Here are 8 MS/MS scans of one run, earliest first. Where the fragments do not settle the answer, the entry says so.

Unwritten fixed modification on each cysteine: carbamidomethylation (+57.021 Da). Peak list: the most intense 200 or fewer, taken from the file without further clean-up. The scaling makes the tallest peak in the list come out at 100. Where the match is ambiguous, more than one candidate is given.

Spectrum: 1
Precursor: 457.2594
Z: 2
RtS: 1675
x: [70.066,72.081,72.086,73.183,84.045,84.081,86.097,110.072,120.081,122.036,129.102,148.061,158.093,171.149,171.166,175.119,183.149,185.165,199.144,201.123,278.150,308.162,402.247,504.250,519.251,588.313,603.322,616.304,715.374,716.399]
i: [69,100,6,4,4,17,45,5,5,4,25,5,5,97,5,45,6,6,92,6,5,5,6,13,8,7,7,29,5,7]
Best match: VVVPGTADR, leaning
Measured neutral mass: 912.504 Da
Interpreted peaks:
m/z 175.119: y1 +R
m/z 519.251: y5
m/z 616.304: y6 +P
m/z 715.374: y7 +V
m/z 199.144: b2 +VV
m/z 158.093: y1-17
m/z 171.149: a2
m/z 70.066: Imm-P
m/z 72.081: Imm-V

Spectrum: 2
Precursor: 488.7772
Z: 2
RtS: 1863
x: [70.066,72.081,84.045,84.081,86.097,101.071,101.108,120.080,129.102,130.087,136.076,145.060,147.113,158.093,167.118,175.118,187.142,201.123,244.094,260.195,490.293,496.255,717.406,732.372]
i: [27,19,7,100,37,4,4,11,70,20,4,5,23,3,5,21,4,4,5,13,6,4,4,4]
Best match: KMTLQDLK, leaning
Measured neutral mass: 975.540 Da
Interpreted peaks:
m/z 147.113: y1 +K
m/z 260.195: y2 +L
m/z 717.406: y6
m/z 129.102: y1-18
m/z 130.087: y1-17
m/z 101.108: a1
m/z 84.045: Imm-Q-17
m/z 84.081: Imm-K-17
m/z 86.097: Imm-L/I
m/z 101.071: Imm-Q

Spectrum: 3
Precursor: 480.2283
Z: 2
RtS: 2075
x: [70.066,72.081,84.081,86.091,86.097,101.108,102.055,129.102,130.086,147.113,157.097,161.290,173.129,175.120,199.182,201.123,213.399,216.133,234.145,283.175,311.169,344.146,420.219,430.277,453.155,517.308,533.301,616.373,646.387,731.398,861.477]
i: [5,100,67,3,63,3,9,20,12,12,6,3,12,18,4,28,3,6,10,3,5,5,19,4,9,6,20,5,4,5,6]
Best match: no confident match
Measured neutral mass: 958.442 Da

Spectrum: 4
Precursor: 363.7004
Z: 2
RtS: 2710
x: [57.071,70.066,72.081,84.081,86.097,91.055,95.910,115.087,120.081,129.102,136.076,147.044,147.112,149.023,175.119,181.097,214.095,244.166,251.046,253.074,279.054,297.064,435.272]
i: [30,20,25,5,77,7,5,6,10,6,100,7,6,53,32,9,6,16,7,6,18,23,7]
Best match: not identified
Measured neutral mass: 725.386 Da

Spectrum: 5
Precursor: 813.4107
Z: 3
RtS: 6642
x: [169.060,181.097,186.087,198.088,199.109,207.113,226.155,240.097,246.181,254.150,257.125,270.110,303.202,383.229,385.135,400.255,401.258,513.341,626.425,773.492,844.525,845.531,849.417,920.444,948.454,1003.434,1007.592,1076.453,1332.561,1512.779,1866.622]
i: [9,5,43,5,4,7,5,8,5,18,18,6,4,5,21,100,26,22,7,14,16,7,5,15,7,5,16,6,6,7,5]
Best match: no confident match
Measured neutral mass: 2437.210 Da

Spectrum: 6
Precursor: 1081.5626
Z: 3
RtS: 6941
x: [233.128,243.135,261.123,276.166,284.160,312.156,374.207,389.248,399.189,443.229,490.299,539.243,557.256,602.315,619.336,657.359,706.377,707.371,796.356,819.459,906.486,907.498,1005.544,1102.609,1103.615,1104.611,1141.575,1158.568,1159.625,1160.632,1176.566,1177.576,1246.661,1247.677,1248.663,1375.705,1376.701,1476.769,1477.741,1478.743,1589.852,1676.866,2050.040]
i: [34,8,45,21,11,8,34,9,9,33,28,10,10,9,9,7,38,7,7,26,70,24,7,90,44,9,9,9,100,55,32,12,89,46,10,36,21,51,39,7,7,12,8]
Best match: unassigned
Measured neutral mass: 3241.666 Da

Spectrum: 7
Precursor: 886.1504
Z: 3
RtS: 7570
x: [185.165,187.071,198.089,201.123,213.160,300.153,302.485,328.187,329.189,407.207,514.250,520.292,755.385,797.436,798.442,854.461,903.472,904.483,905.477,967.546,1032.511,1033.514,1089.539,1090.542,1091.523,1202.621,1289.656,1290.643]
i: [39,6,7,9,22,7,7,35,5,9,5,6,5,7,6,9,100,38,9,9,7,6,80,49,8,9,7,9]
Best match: unassigned
Measured neutral mass: 2655.429 Da

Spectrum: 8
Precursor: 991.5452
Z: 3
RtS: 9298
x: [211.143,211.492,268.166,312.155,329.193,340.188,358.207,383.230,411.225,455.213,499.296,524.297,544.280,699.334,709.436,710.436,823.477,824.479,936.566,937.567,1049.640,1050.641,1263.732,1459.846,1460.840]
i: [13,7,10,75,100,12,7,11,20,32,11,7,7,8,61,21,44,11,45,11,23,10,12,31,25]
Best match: ILPIEDMPFLADGTPVDVILNPLGIPGR, fairly confident
Measured neutral mass: 2971.614 Da; Residues whose order the peaks leave open: I1-T14, P15-V16, D17-V18, P22-L23, G24-I25, P26-R28
Interpreted peaks:
m/z 329.193: y3 +PGR
m/z 499.296: y5 +GI
m/z 709.436: y7 +PL
m/z 823.477: y8 +N
m/z 936.566: y9 +L
m/z 1049.640: y10 +I
m/z 1263.732: y12 +DV
m/z 1459.846: y14 +PV
m/z 211.143: int LP
m/z 268.166: int PLG
m/z 312.155: int PVD
m/z 340.188: int PIE
m/z 411.225: int PVDV
m/z 455.213: int PIED
m/z 710.436: y7+i
m/z 824.479: y8+i
m/z 937.567: y9+i
m/z 1050.641: y10+i
m/z 1460.840: y14+i

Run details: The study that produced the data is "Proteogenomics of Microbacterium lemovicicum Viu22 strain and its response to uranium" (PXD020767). Derived from Microbacterium sp. LEw-1055. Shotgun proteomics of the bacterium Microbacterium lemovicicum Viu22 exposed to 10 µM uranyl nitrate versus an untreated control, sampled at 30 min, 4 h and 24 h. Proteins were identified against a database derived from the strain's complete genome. Conditions of this sample: strain: Viu22. The peptides result from digestion with trypsin. Tandem mass spectra were obtained on Q Exactive HF.